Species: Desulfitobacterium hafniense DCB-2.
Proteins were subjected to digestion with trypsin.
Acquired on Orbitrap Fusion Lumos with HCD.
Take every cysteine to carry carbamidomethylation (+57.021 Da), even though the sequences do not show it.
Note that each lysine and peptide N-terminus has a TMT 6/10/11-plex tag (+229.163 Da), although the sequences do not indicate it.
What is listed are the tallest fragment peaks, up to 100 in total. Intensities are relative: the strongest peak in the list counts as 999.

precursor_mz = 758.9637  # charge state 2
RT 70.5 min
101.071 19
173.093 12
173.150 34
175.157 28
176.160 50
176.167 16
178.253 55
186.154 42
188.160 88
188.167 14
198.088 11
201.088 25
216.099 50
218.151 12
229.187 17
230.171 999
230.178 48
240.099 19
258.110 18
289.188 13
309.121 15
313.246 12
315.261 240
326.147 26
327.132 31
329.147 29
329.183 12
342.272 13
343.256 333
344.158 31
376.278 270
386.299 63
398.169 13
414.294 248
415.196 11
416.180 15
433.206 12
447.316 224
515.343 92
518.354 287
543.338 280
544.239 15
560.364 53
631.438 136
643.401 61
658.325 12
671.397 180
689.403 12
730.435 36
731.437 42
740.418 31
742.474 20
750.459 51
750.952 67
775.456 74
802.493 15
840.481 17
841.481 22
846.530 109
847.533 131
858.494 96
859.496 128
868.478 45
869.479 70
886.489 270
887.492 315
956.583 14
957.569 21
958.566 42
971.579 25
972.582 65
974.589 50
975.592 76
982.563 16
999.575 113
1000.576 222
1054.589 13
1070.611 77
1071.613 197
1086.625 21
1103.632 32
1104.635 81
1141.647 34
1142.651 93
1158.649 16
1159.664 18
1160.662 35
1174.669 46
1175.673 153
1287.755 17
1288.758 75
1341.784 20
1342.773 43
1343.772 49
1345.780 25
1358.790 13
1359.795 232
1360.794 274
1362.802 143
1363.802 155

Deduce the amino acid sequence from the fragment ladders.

The precursor's neutral mass is 1515.913 Da, given m/z 758.9637 and charge 2+.

y ladder as read from the C-terminus, with water plus a proton (19.018) as the base:
y1 376.278: +357.260 = K(+229.16)
y2 447.316: +71.038 = A
y3 518.354: +71.038 = A
y4 631.438: +113.084 = L/I
y6 846.530: +215.092 = a gap, perhaps N + T, or Q + S
y7 974.589: +128.059 = Q
y8 1103.632: +129.043 = E
y9 1174.669: +71.037 = A
MH+ - last y ion: 342.25 = L/I with the terminal +229.16

b ladder (N-terminus first), start = proton (1.007):
b1 343.256: +342.249 = L/I with the terminal +229.16
b2 414.294: +71.038 = A
b3 543.338: +129.044 = E
b4 671.397: +128.059 = Q
b6 886.489: +215.092 = a gap, perhaps N + T, or Q + S
b7 999.575: +113.086 = L/I
b8 1070.611: +71.036 = A
b9 1141.647: +71.036 = A
Gap from the last b ion to MH+ - H2O: 357.26 = K(+229.16)

Result: LAEQ[gap 215.092]LAAK, incomplete where a mass is shown. Read L as L or I.

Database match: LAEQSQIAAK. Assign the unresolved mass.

SQ accounts for the 215.092 gap (calc. 215.091).
Total: 1515.903 Da calculated, 1515.913 Da from the precursor.

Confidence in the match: 99%
Identified fragments: 376.278 (y1 +K), 447.316 (y2 +A), 518.354 (y3 +A), 631.438 (y4 +I), 846.530 (y6 +SQ), 974.589 (y7 +Q), 1103.632 (y8 +E), 1174.669 (y9 +A), 343.256 (b1 +L), 414.294 (b2 +A), 543.338 (b3 +E), 671.397 (b4 +Q), 886.489 (b6 +SQ), 999.575 (b7 +I), 1070.611 (b8 +A), 1141.647 (b9 +A), 742.474 (y5-NH3), 956.583 (y7-H2O), 957.569 (y7-NH3), 740.418 (b5-H2O), 868.478 (b6-H2O), 315.261 (a1), 386.299 (a2), 515.343 (a3), 643.401 (a4), 858.494 (a6), 971.579 (a7), 326.147 (int QSQ-H2O), 329.147 (int AEQ), 329.183 (int SQI), 344.158 (int QSQ), 416.180 (int AEQS), 101.071 (Q immonium), 230.171 (tag ion)